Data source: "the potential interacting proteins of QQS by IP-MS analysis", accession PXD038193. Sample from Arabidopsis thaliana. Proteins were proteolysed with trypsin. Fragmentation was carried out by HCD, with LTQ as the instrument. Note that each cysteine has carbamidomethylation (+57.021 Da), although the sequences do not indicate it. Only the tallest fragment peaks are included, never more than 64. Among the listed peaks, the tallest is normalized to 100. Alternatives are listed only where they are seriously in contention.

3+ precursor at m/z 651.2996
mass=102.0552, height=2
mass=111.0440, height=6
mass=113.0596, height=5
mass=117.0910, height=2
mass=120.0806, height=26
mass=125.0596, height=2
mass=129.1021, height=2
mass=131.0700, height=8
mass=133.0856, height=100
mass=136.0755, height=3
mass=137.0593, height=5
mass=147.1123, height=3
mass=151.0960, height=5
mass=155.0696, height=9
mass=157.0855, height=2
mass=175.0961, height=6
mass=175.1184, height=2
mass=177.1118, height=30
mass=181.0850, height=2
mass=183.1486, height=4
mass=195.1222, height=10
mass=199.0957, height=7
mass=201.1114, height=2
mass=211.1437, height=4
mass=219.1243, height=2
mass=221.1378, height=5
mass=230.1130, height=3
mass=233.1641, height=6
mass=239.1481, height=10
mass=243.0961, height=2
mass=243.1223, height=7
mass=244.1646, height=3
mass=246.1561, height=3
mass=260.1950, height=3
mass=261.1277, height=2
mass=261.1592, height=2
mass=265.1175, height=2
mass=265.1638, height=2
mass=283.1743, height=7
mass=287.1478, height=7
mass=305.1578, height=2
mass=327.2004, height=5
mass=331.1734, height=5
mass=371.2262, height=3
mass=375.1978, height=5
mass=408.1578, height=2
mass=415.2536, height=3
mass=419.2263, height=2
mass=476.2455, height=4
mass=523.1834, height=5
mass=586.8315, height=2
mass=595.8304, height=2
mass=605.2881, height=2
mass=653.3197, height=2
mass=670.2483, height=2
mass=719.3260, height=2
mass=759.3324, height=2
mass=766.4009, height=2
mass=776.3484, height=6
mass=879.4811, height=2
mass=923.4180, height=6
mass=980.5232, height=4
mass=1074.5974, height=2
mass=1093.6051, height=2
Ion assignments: 175.1184 is y1 +R, 246.1561 is y2 +A, 375.1978 is y3 +E, 476.2455 is y4 +T, 605.2881 is y5 +E, 719.3260 is y6 +N, 776.3484 is y7 +G, 923.4180 is y8 +F, 261.1592 is b2 +FL, 230.1130 is y4-NH3^2, 759.3324 is y7-NH3, 233.1641 is a2, 102.0552 is immonium E, 120.0806 is immonium F, 136.0755 is immonium Y
Shortlist:
- FLPYM(+15.99)DFVFGNETEAR, probability 99%
Formula: C90H126N20O27S | Backbone bonds with an ion: 9 of 15 | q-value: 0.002